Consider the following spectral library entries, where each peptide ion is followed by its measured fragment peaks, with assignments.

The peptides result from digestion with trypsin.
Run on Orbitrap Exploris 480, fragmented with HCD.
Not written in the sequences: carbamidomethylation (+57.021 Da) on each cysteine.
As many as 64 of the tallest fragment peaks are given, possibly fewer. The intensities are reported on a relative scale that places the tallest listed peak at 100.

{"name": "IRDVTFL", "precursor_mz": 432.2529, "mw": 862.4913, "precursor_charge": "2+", "mz": [120.082, 132.103, 221.130, 228.651, 233.166, 249.125, 253.167, 270.171, 270.194, 279.172, 284.168, 288.205, 292.681, 293.172, 335.192, 343.705, 352.710, 368.195, 385.221, 439.269, 456.296, 467.264, 484.291, 513.317, 541.313, 541.351, 557.344, 567.329, 584.356, 585.339, 660.388, 686.404, 688.382, 704.414, 714.398, 732.409], "intensity": [100, 41, 5, 2, 2, 2, 6, 3, 3, 14, 1, 2, 2, 2, 1, 3, 1, 3, 11, 1, 5, 1, 9, 2, 12, 2, 14, 32, 1, 38, 8, 2, 7, 41, 3, 22], "label": ["imm F", "y1", "internal TF-CO", "", "", "internal TF", "b2-NH3", "", "b2", "y2", "b5-H2O++", "", "", "b5++", "", "", "", "b3-NH3", "b3", "", "a4", "b4-NH3", "b4", "", "", "", "a5", "b5-H2O", "", "b5", "", "", "", "a6", "b6-H2O", "b6"]}
Reliability: 98%

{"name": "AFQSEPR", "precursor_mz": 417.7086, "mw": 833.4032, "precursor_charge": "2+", "mz": [120.082, 129.103, 130.087, 140.084, 143.119, 147.114, 164.112, 165.104, 171.078, 175.120, 182.138, 188.014, 191.119, 199.073, 208.491, 214.131, 219.114, 223.737, 235.866, 248.163, 255.146, 258.158, 259.110, 261.643, 272.173, 276.137, 284.983, 299.653, 316.135, 327.131, 347.173, 373.275, 373.679, 382.190, 383.208, 401.218, 424.236, 488.249, 500.221, 507.534, 564.259, 581.272, 586.297, 598.298, 599.282, 616.309, 631.268, 658.092, 763.380], "intensity": [100, 7, 3, 2, 4, 3, 2, 7, 2, 12, 2, 2, 80, 3, 2, 2, 16, 2, 2, 4, 20, 3, 3, 2, 75, 7, 2, 20, 2, 3, 2, 2, 5, 2, 3, 5, 2, 57, 3, 2, 2, 4, 3, 17, 25, 77, 2, 2, 4], "label": ["imm F", "", "", "", "", "", "", "", "", "y1", "", "", "a2", "", "", "", "b2", "", "", "", "y2-NH3", "", "", "", "y2", "internal FQ", "", "y5-H2O++", "", "", "b3", "", "y6-NH3++", "y6++", "y3-H2O", "y3", "", "y4", "", "", "", "", "", "y5-H2O", "y5-NH3", "y5", "", "", "y6"]}
Reliability: 99%

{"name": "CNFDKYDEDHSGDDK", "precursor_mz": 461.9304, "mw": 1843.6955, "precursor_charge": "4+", "mz": [120.082, 129.103, 130.087, 133.044, 136.077, 139.052, 144.013, 147.114, 161.039, 171.024, 184.074, 209.093, 213.034, 217.084, 217.099, 225.100, 226.120, 230.061, 234.125, 235.109, 244.131, 245.079, 245.115, 251.105, 253.095, 258.056, 260.090, 262.142, 275.083, 279.100, 329.645, 360.102, 387.159, 397.152, 405.127, 434.192, 442.674, 469.173, 475.530, 500.189, 509.196, 512.178, 520.154, 521.224, 524.215, 527.548, 537.182, 581.721, 590.727, 623.212, 641.221, 651.271, 654.776, 655.261, 658.285, 712.285, 738.242, 756.247, 773.314, 871.280, 919.310, 999.375, 1017.385, 1180.452], "intensity": [50, 100, 26, 47, 73, 4, 8, 31, 5, 6, 5, 7, 8, 5, 7, 5, 18, 23, 11, 6, 11, 5, 7, 5, 5, 10, 4, 62, 13, 5, 7, 8, 8, 5, 4, 12, 7, 5, 4, 6, 20, 8, 5, 34, 8, 4, 4, 9, 18, 6, 4, 4, 6, 6, 9, 8, 4, 15, 7, 5, 9, 4, 9, 5], "label": ["imm F", "y1-H2O", "y1-NH3", "a1", "imm Y", "", "", "y1", "", "", "", "", "", "internal DE-CO", "", "internal HS", "", "", "", "", "y2-H2O", "internal DE", "y2-NH3", "internal YD-CO", "internal DH", "b2-NH3", "internal SGD", "y2", "b2", "internal YD", "y6++", "", "y7++", "internal DHSG", "b3-NH3", "y4", "y8-H2O++", "internal EDHS", "", "y9-H2O++", "y9++", "", "b4-NH3", "y5", "y13+++", "", "b4", "y10-H2O++", "y10++", "", "", "", "y11++", "", "y6", "y12++", "", "", "y7", "", "", "y9-H2O", "y9", "y10"]}
Reliability: 99%

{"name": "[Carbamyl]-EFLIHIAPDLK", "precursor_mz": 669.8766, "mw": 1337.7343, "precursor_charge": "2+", "mz": [120.082, 129.103, 130.087, 136.077, 145.062, 147.114, 147.121, 173.057, 175.120, 199.182, 201.125, 213.089, 223.157, 233.167, 242.189, 249.126, 251.152, 260.199, 277.121, 292.131, 304.180, 320.126, 322.189, 326.173, 364.238, 397.208, 397.237, 405.216, 433.211, 435.273, 453.778, 454.272, 472.280, 477.323, 511.310, 525.308, 534.270, 543.318, 546.296, 548.361, 583.855, 590.330, 624.392, 640.349, 647.356, 648.371, 656.405, 683.357, 695.428, 753.437, 760.436, 775.456, 777.396, 780.963, 793.463, 796.440, 824.474, 867.480, 906.548, 1019.632, 1036.556, 1079.557, 1166.704, 1194.581], "intensity": [27, 44, 28, 4, 9, 54, 4, 72, 6, 7, 4, 12, 12, 5, 9, 7, 21, 92, 7, 6, 7, 100, 15, 7, 9, 6, 14, 7, 52, 6, 6, 5, 49, 4, 4, 8, 21, 53, 18, 7, 9, 4, 6, 10, 10, 8, 30, 36, 5, 7, 4, 4, 4, 6, 55, 23, 6, 19, 30, 9, 9, 14, 6, 4], "label": ["imm F", "y1-H2O", "y1-NH3", "", "a1", "y1", "", "b1", "", "", "", "internal PD", "internal IH-CO", "", "y2-H2O", "", "internal IH", "y2", "", "a2", "", "b2", "internal HIA", "internal PDL", "internal LIH", "internal IAPD", "y7++", "a3", "b3", "internal IHIA", "y8++", "y4-H2O", "y4", "internal LIHI", "internal FLIH", "y5-H2O", "", "y5", "b4", "", "y10++", "", "", "", "", "", "y6", "b5", "", "", "", "y7-H2O", "", "", "y7", "b6", "", "b7", "y8", "y9", "", "b9", "y10", ""]}
Reliability: 90%